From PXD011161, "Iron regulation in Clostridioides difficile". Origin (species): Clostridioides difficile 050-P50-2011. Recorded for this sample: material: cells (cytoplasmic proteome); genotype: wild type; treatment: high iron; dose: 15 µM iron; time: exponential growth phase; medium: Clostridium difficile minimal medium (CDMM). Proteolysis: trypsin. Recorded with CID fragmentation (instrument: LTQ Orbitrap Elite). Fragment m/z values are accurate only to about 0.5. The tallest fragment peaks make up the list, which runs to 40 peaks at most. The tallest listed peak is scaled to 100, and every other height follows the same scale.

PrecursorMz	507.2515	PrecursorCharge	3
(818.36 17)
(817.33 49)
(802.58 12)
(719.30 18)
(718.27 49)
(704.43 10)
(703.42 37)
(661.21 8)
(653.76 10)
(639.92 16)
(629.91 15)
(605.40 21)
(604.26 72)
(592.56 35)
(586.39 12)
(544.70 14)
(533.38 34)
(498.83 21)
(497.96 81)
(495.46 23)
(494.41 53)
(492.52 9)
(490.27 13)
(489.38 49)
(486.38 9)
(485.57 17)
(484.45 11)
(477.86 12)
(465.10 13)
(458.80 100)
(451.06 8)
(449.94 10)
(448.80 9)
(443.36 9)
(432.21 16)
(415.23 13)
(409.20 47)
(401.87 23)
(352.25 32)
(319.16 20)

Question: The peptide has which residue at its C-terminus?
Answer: K, lysine.

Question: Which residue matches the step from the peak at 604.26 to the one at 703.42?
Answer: The gap is 99.16, which matches valine (V), residue mass 99.07.

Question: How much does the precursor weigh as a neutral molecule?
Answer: In daltons, 1518.733, from (m/z − 1.00728) × 3.

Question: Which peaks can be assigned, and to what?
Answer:
m/z 319.16: y_3 +GDK
m/z 432.21: y_4 +I
m/z 533.38: y_5 +T
m/z 604.26: y_6 +A
m/z 703.42: y_7 +V
m/z 352.25: y_7++
m/z 802.58: y_8 +V
m/z 401.87: y_8++
m/z 718.27: b_6
m/z 817.33: b_7 +V
m/z 409.20: b_7++
m/z 458.80: b_8++ +V
m/z 494.41: b_9++ +A
m/z 544.70: b_10++ +T
m/z 629.91: b_12++ +IG
m/z 415.23: b_3 or y_4-NH3
m/z 605.40: y_6 iso1
m/z 704.43: y_7 iso1
m/z 719.30: b_6 iso1
m/z 818.36: b_7 iso1

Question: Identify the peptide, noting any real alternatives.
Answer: HYNSSEVVATIGDK
Conf.: 99%

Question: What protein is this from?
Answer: peptidylprolyl isomerase (KRQ00_000415, A0A9P4D7X8), residues 84 to 97 (other genes whose proteins hold it: 4).

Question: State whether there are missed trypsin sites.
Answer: It has none.